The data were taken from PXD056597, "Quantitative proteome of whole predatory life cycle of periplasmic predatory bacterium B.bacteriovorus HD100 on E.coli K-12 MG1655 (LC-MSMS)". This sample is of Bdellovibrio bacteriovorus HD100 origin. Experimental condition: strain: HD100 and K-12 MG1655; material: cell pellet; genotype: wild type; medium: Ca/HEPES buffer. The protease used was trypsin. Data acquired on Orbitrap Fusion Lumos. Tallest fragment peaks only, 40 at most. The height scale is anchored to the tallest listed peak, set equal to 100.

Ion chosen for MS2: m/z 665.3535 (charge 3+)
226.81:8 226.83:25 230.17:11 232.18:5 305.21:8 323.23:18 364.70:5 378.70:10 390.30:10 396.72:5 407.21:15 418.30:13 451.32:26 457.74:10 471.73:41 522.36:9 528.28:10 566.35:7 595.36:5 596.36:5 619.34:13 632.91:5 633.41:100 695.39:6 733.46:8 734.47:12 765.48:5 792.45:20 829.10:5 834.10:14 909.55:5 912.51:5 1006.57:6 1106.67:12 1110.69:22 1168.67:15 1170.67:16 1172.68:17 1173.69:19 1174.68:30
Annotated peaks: 451.32 -> y(1) +K(+304.21); 566.35 -> y(2) +D; 695.39 -> y(3) +E; 792.45 -> y(4) +P; 396.72 -> y(4)^2; 619.34 -> b(3) +(+304.21)-ENA; 378.70 -> b(4)^2 +H; 407.21 -> b(5)^2 +G; 471.73 -> b(6)^2 +E; 528.28 -> b(7)^2 +L; 305.21 -> whole tag
Match: (+304.21)-ENAHGELFPEDK(+304.21)
Match probability: 0.99
Mods: a TMTpro tag on the N-terminus and a TMTpro tag on K12
Monoisotopic mass: 1993.0402 Da
Precursor error: -0.8 ppm
Explained intensity: 28%
Cleavages seen: 9 of 11
Taxon: Bdellovibrio bacteriovorus
Neutral mass: 1993.039 Da
Order not shown by the fragments: E1-A3